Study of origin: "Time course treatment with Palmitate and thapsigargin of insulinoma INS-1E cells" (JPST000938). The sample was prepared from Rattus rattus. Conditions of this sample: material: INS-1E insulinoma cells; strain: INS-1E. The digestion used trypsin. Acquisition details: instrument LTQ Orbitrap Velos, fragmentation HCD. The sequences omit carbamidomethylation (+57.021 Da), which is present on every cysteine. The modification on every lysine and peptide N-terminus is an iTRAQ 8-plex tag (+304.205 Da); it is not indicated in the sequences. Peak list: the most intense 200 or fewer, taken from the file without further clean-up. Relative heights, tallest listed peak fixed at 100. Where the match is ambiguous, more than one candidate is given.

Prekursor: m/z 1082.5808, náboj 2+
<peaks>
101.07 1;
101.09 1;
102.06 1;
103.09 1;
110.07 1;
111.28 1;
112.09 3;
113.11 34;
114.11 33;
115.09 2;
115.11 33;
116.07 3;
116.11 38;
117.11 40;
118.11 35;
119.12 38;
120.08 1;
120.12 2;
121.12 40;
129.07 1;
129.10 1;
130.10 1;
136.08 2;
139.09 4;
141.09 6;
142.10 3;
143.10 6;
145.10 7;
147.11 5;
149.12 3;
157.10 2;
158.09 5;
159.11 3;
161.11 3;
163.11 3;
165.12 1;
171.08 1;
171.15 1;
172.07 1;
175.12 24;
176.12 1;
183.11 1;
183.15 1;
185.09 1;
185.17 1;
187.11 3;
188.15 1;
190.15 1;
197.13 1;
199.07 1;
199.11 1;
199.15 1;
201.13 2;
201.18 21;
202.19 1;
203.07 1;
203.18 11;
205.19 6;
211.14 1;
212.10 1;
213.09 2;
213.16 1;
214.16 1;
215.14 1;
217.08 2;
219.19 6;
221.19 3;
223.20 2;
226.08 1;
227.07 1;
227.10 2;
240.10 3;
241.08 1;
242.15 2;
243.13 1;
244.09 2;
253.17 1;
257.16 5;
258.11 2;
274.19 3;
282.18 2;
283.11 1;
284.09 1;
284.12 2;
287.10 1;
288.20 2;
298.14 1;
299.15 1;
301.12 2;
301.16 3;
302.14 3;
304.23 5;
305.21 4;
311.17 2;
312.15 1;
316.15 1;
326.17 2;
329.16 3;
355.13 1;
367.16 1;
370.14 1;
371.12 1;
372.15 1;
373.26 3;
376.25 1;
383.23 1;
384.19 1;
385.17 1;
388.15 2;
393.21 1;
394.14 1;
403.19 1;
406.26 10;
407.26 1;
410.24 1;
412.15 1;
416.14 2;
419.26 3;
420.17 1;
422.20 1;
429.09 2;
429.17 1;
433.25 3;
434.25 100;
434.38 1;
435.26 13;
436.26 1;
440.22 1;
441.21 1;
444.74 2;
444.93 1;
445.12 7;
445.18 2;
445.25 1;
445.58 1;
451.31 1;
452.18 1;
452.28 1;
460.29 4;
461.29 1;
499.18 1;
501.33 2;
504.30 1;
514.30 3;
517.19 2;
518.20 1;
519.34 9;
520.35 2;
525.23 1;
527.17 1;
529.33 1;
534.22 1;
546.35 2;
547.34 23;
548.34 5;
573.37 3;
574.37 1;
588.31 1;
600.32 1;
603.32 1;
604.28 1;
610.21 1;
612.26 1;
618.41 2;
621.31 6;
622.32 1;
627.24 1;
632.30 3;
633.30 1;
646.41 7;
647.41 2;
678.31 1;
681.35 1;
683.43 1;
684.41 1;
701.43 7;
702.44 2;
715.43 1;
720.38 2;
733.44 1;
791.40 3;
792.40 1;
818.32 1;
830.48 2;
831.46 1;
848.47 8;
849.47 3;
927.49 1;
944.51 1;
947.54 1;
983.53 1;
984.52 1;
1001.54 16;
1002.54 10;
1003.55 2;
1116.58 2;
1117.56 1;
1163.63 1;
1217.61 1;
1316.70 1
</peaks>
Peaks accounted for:
175.12	y1
274.19	y2
373.26	y3
460.29	y4
573.37	y5
701.43	y6
830.48	y7
944.51	y8
1001.54	y9
1116.58	y10
1217.61	y11
1316.70	y12
434.25	b1
547.34	b2
646.41	b3
733.44	b4
848.47	b5
947.54	b6
1163.63	b8
158.09	y1-NH3
257.16	y2-NH3
683.43	y6-H2O
684.41	y6-NH3
927.49	y8-NH3
983.53	y9-H2O
984.52	y9-NH3
529.33	b2-H2O
715.43	b4-H2O
406.26	a1
519.34	a2
618.41	a3
171.15	int. VV-CO
172.07	int. GN
183.11	int. VT-H2O
185.17	int. IV-CO
187.11	int. VS
199.07	int. TD-H2O
199.15	int. VV
201.13	int. VT
203.07	int. SD
213.16	int. IV
214.16	int. QL-CO
217.08	int. TD
226.08	int. NE-H2O
240.10	int. EQ-H2O
242.15	int. QL
244.09	int. NE
258.11	int. EQ
283.11	int. GNE-H2O
284.12	int. VSD-H2O
287.10	int. DGN
298.14	int. DVT-H2O
301.12	int. GNE
302.14	int. VSD
316.15	int. DVT
372.15	int. NEQ
388.15	int. TDGN
403.19	int. SDVT
416.14	int. DGNE
429.17	int. GNEQ
101.07	immonium Q
102.06	immonium E
112.09	immonium R-NH3
305.21	whole tag
113.11	reporter
114.11	reporter
115.11	reporter
116.11	reporter
117.11	reporter
118.11	reporter
119.12	reporter
120.12	reporter
121.12	reporter
176.12	y1 13C
407.26	a1 13C
435.26	b1 13C
436.26	b1 13C2
461.29	y4 13C
520.35	a2 13C
548.34	b2 13C
574.37	y5 13C
647.41	b3 13C
702.44	y6 13C
849.47	b5 13C
1002.54	y9 13C
1003.55	y9 13C2
Best candidate: EIVSDVTDGNEQLSVVR
ID confidence: very likely
Modified residues: only the fixed ones; Formula: C84[13C]7H154N25[15N]O34; Bonds covered: 16 of 16; Precursor neutral mass: 2163.147 Da; Order taken from the database: none